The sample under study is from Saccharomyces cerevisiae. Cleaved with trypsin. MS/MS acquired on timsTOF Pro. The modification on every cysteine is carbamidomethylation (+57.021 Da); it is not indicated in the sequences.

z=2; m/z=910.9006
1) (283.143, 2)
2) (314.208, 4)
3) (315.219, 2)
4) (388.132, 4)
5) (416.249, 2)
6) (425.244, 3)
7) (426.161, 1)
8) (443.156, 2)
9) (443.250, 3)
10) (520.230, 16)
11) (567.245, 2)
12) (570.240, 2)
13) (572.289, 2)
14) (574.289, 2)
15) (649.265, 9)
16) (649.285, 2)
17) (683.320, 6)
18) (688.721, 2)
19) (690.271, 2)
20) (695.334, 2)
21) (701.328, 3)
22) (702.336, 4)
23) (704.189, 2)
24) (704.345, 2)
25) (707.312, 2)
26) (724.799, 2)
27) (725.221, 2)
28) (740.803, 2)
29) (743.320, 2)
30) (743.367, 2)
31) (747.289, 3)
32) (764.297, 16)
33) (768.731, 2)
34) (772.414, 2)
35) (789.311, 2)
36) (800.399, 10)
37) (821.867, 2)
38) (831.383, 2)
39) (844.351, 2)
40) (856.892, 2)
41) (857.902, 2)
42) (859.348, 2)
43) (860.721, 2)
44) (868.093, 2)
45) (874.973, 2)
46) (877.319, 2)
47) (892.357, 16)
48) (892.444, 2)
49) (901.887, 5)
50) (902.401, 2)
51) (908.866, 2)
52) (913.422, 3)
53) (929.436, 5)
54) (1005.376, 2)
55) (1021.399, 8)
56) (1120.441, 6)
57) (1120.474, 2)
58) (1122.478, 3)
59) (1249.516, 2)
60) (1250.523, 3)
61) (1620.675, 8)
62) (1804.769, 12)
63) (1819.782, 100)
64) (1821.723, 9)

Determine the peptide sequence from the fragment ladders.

The 2+ precursor at m/z 910.9006 corresponds to a neutral mass of 1819.787 Da.

In the y series, reading runs from the C-terminus and begins at water plus a proton (19.018):
y(n) 520.230: +501.212 = an open gap
y(n) 649.265: +129.035 = E
y(n) 764.297: +115.032 = D
y(n) 892.357: +128.060 = Q
y(n) 1021.399: +129.042 = E
y(n) 1120.474: +99.075 = V
y(n) 1249.516: +129.042 = E
y(n) 1620.675: +371.159 = an open gap
From the end of the y ladder to the whole peptide (MH+): 200.12 = perhaps L/I + S, or T + V (order unknown)

b series, N-terminal residue first, counted from a proton (1.007):
b(n) 314.208: +313.201 = an open gap
b(n) 443.250: +129.042 = E
b(n) 572.289: +129.039 = E
b(n) 701.328: +129.039 = E
b(n) 800.399: +99.071 = V
b(n) 929.436: +129.037 = E

The complement of y 1620.675 lies 113.08 from b 314.208: L/I

Reading, N- to C-terminus: <gap 200.12>LEEEVEQDE<gap 501.212> (unresolved stretches are given as masses). Each L may be isoleucine.

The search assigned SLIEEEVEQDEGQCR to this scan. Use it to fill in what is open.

SL weighs 200.116, for the gap of 200.12.
GQC[Carbamidomethyl]R weighs 501.212, for the gap of 501.212.
Total: 1819.789 Da calculated, 1819.787 Da from the precursor.

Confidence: 0.99
Peak assignments: 764.297 y6 | 892.357 y7 | 520.230 y4 | 800.399 b7 | 649.265 y5 | 1021.399 y8 | 1620.675 y13 | 683.320 b6-H2O | 901.887 precursor-H2O++ | 929.436 b8 | 314.208 b3 | 388.132 int(EEE) | 1250.523 y10 M+1 | 701.328 b6 | 443.250 b4 | 425.244 b4-H2O | 1249.516 y10 | 902.401 precursor-NH3++ | 572.289 b5 | 1120.474 y9